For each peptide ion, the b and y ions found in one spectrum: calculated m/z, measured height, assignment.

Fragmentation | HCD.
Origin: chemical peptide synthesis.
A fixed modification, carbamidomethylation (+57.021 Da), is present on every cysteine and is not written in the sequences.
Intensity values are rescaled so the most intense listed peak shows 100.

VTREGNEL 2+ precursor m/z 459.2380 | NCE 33
132.1019 = 44 y1
201.1234 = 8 b2
329.1694 = 3 b6++
357.2245 = 10 b3
393.6907 = 5 b7++
486.2671 = 6 b4
543.2885 = 11 b5
657.3315 = 100 b6
717.3526 = 23 y6
786.3741 = 70 b7
818.4003 = 45 y7

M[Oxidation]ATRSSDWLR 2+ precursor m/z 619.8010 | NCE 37
175.1190 = 75 y1
219.0798 = 6 b2
288.2030 = 6 y2
460.2408 = 6 y7++
474.2823 = 100 y3
510.7647 = 5 y8++
546.2833 = 25 y9++
589.3093 = 6 y4
676.3413 = 12 y5
763.3734 = 36 y6
765.3196 = 27 b7
951.3989 = 8 b8
1064.4829 = 3 b9

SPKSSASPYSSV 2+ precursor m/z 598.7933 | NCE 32
118.0863 = 11 y1
185.0921 = 8 b2
205.1183 = 51 y2
292.1503 = 13 y3
313.1870 = 7 b3
323.1638 = 3 b7++
371.6901 = 29 b8++
400.2191 = 6 b4
453.2218 = 5 b9++
455.2137 = 2 y4
487.2511 = 3 b5
496.7378 = 6 b10++
552.2664 = 17 y5
555.2773 = 2 y11++
558.2882 = 21 b6
639.2985 = 3 y6
645.3203 = 100 b7
742.3730 = 4 b8
905.4363 = 33 b9
992.4683 = 19 b10
1012.4946 = 2 y10
1079.5004 = 4 b11

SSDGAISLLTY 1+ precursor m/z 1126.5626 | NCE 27
182.0812 = 4 y1
283.1288 = 30 y2
290.0983 = 4 b3
347.1198 = 5 b4
396.2129 = 11 y3
418.1569 = 82 b5
509.2970 = 5 y4
531.2409 = 91 b6
596.3290 = 11 y5
618.2729 = 70 b7
709.4131 = 5 y6
731.3570 = 100 b8
844.4411 = 61 b9
945.4888 = 63 b10

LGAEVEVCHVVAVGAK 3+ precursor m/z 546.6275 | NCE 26
147.1128 = 3 y1
171.1128 = 20 b2
242.1499 = 8 b3
275.1714 = 7 y3
371.1925 = 5 b4
374.2398 = 2 y4
390.7400 = 2 y8++
445.2769 = 4 y5
470.2609 = 2 b5
470.7553 = 4 y9++
520.2895 = 8 y10++
544.3453 = 6 y6
547.7686 = 1 b10++
584.8108 = 20 y11++
634.3450 = 42 y12++
643.4138 = 5 y7
698.8663 = 25 y13++
734.3848 = 42 y14++
762.8956 = 100 y15++
780.4727 = 6 y8
940.5033 = 8 y9
1039.5717 = 5 y10
1168.6143 = 3 y11

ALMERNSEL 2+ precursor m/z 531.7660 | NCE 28
132.1019 = 16 y1
185.1284 = 33 b2
261.1445 = 1 y2
316.1689 = 2 b3
401.6974 = 3 b7++
439.7055 = 8 y7++
466.2187 = 3 b8++
496.2475 = 3 y8++
601.3126 = 4 b5
618.3206 = 7 y5
715.3556 = 5 b6
747.3632 = 32 y6
802.3876 = 12 b7
878.4036 = 100 y7
931.4302 = 32 b8
991.4877 = 3 y8

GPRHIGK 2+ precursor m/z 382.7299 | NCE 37
147.1128 = 43 y1
155.0815 = 14 b2
204.1343 = 63 y2
224.6244 = 20 b4++
281.1664 = 3 b5++
311.1826 = 88 b3
317.2183 = 9 y3
448.2415 = 100 b4
454.2773 = 3 y4
561.3256 = 14 b5
618.3470 = 12 b6

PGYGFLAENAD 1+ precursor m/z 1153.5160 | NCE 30
155.0815 = 16 b2
318.1448 = 34 b3
375.1663 = 45 b4
519.2045 = 9 y5
522.2347 = 100 b5
632.2886 = 11 y6
635.3188 = 58 b6
706.3559 = 64 b7
835.3985 = 65 b8
949.4414 = 30 b9
1020.4785 = 23 b10

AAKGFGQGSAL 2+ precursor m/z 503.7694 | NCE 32
132.1019 = 100 y1
143.0815 = 24 b2
203.1390 = 82 y2
290.1711 = 6 y3
328.1979 = 9 b4
330.6768 = 18 b7++
347.1925 = 5 y4
359.1876 = 10 b8++
402.7036 = 11 b9++
475.2664 = 19 b5
532.2878 = 19 b6
660.3464 = 25 b7
717.3679 = 20 b8
804.3999 = 44 b9
864.4574 = 27 y9
875.4370 = 37 b10
935.4945 = 6 y10

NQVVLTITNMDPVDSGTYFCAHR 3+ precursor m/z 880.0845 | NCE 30
175.1190 = 19 y1
243.1088 = 100 b2
312.1779 = 3 y2
342.1772 = 75 b3
383.2150 = 4 y3
441.2456 = 17 b4
543.2456 = 13 y4
554.3297 = 4 b5
690.3140 = 14 y5
705.3170 = 28 y12++
853.3774 = 6 y6
885.3721 = 5 y15++
935.8960 = 12 y16++
954.4250 = 11 y7
992.4380 = 9 y17++
1011.4465 = 18 y8
1042.9619 = 11 y18++
1098.4785 = 38 y9
1099.5039 = 23 y19++
1198.5723 = 5 y21++
1213.5055 = 29 y10
1409.6267 = 72 y12
1524.6536 = 15 y13

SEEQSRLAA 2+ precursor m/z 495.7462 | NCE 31
161.0921 = 10 y2
217.0819 = 58 b2
274.1761 = 2 y3
346.1245 = 7 b3
359.1617 = 11 b6++
415.7038 = 2 b7++
430.2773 = 8 y4
451.2223 = 1 b8++
517.3093 = 41 y5
645.3679 = 49 y6
717.3162 = 20 b6
774.4105 = 100 y7
830.4003 = 9 b7
901.4374 = 2 b8
903.4531 = 3 y8

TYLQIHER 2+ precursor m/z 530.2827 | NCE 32
175.1190 = 11 y1
265.1183 = 53 b2
304.1616 = 11 y2
341.6852 = 4 y5++
378.2024 = 9 b3
398.2272 = 23 y6++
441.2205 = 33 y3
479.7589 = 9 y7++
506.2609 = 5 b4
554.3045 = 47 y4
682.3631 = 69 y5
795.4471 = 100 y6
958.5105 = 6 y7